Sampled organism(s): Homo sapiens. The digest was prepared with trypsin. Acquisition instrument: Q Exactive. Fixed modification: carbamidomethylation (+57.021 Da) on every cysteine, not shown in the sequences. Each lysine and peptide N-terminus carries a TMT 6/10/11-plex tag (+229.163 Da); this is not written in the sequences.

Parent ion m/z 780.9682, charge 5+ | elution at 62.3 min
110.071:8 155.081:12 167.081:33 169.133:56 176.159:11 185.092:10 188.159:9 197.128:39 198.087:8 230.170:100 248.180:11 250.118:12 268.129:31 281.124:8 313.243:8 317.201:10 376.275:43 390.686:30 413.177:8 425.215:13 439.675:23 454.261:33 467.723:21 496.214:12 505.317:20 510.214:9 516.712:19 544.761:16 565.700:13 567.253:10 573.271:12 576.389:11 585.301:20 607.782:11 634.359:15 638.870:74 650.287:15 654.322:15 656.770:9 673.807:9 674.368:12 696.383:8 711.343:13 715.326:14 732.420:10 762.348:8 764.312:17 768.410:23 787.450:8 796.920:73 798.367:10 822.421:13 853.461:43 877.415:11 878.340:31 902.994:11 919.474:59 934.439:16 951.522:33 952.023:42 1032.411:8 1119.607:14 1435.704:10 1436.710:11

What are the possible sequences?
SHMS(+79.97)GS(+79.97)PGPGGSNTAPSTPVIGGSDKPGMEEK
How sure: almost certain, 99%

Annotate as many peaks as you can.
110.071,immonium H
155.081,internal PG
167.081,internal PS-H2O
169.133,internal PV-CO
185.092,internal PS
197.128,internal PV
230.170,intact tag
317.201,b1
376.275,y1
413.177,internal PGGSN
439.675,b6-H3PO4++
454.261,b2
505.317,y2
516.712,b8-H3PO4++
565.700,b8++
585.301,b3
634.359,y3
638.870,y7++
654.322,b4-H3PO4
696.383,y8++
711.343,b5-H3PO4
768.410,y10++
796.920,y11++
822.421,y5
853.461,y12++
878.340,b6-H3PO4
902.994,y13++
919.474,y6
951.522,y14++
952.023,y14++ isotope
1032.411,b8-H3PO4

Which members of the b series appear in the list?
b1, b2, b3 and b8.

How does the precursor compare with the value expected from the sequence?
The mass error is -0.9 ppm, as the calculated m/z is 780.9689.

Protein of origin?
Extended synaptotagmin-2 (ESYT2, A0FGR8), residues 688 to 719.